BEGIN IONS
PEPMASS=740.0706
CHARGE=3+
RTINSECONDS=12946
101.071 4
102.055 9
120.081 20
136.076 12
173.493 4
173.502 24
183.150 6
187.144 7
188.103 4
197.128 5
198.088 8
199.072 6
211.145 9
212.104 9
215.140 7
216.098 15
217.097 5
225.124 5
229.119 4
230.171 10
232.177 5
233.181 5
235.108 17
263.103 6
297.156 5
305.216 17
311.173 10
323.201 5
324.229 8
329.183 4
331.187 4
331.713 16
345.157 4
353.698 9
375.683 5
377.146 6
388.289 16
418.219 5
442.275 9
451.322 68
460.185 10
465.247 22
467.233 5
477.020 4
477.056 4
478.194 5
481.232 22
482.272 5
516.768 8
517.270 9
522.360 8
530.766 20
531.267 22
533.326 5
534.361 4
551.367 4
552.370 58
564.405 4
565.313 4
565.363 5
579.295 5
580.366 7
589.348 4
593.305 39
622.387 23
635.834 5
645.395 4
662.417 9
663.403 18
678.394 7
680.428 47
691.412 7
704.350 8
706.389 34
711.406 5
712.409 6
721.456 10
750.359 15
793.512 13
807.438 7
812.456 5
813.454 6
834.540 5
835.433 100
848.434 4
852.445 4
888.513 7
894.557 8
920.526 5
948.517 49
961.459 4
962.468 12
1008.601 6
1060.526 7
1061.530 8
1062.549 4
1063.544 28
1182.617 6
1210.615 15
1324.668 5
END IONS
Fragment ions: 101.071 imm. Q | 102.055 imm. E | 120.081 imm. F | 187.144 int TL-CO | 188.103 int NT-CO | 197.128 int TL-H2O | 198.088 int NT-H2O | 215.140 int TL | 216.098 int NT | 229.119 int IN[Deamidated] | 235.108 int N[Deamidated]F-CO | 263.103 int N[Deamidated]F | 305.216 intact tag | 311.173 int NTL-H2O | 329.183 int NTL | 331.713 y3-H2O^2 | 377.146 int N[Deamidated]FN | 451.322 y1 | 465.247 b1 | 478.194 int N[Deamidated]FNT | 534.361 y2-H2O | 552.370 y2 | 565.313 a2 | 593.305 b2 | 662.417 y3-H2O | 663.403 y3-NH3 | 678.394 a3 | 680.428 y3 | 706.389 b3 | 793.512 y4 | 807.438 a4 | 813.454 y11^2 | 835.433 b4 | 894.557 y5 | 920.526 a5 | 948.517 b5 | 1008.601 y6 | 1063.544 b6 | 1182.617 a7 | 1210.615 b7 | 1324.668 b8
Peptide call: [TMTpro]-C[Carbamidomethyl]QLEIN[Deamidated]FNTLQTK[TMTpro]
Confidence in the match: secure, 98%
PTMs: a TMTpro tag on the N-terminus, carbamidomethylation on C1, deamidation on N6 and a TMTpro tag on K13
Chemical formula: C85[13C]14H162N20[15N]4O30S
Intensity explained: 61%
Backbone bonds with an ion: 12 of 12
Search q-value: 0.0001
Precursor neutral mass: 2217.190 Da
Residues whose order the peaks leave open: none

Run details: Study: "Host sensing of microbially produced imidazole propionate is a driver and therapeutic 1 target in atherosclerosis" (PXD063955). The sample was sourced from Mus musculus. Enzyme: trypsin. These are HCD spectra acquired on Orbitrap Fusion.